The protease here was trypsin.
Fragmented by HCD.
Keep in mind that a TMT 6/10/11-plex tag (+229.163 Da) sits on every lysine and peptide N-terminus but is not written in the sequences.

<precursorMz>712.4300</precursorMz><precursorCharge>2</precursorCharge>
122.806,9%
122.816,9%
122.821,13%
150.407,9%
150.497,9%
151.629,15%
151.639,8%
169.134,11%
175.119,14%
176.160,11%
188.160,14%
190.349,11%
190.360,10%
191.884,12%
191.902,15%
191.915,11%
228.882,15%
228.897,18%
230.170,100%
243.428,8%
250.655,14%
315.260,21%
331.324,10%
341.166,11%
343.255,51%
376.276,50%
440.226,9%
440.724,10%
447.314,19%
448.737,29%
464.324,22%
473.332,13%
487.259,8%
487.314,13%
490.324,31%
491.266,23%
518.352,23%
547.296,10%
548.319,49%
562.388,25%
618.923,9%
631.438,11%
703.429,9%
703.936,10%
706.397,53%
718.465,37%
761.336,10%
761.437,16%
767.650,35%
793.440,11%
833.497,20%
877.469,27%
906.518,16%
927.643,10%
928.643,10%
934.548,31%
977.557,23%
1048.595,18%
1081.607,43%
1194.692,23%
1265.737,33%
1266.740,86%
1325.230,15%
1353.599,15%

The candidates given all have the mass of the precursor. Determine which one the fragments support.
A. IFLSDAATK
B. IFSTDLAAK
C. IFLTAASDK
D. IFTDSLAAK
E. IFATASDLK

D, that is, IFTDSLAAK. For the b and y ions, the match counts are 6 for A, 12 for B, 6 for C, 15 for D and 6 for E.

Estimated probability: 0.99
Peak assignments: cleaved tag = 230.170 | a1 = 315.260 | b1 = 343.255 | y1 = 376.276 | y2 = 447.314 | b2 = 490.324 | y3 = 518.352 | y4 = 631.438 | parent-H2O++ = 703.429 | parent-H2O++ M+1 = 703.936 | b4 = 706.397 | y5 = 718.465 | b5 = 793.440 | y6 = 833.497 | b6 = 906.518 | y7 = 934.548 | b7 = 977.557 | b8 = 1048.595 | y8 = 1081.607